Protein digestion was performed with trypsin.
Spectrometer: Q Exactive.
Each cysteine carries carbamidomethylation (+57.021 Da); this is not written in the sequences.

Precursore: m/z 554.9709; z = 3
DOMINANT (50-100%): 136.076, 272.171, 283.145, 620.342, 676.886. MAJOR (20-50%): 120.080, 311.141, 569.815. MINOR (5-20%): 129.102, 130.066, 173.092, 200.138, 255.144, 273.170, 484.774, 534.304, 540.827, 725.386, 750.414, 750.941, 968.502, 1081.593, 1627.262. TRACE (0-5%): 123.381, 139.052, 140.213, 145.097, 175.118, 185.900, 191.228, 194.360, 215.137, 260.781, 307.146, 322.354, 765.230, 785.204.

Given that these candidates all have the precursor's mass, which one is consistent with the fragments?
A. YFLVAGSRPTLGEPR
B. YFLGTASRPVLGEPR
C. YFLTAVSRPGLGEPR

Option: C; peptide: YFLTAVSRPGLGEPR.

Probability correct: 99%
Labelled peaks: 283.15: a2, 272.17: y2, 136.08: imm. Y, 676.89: y13++, 620.34: y12++, 120.08: imm. F, 311.14: b2, 569.82: y11++, 534.30: y10++, 725.39: y7, 255.14: y2-NH3, 750.41: y14++, 173.09: int. TA, 484.77: y9++, 175.12: y1, 215.14: int. LT, 145.10: int. TA-CO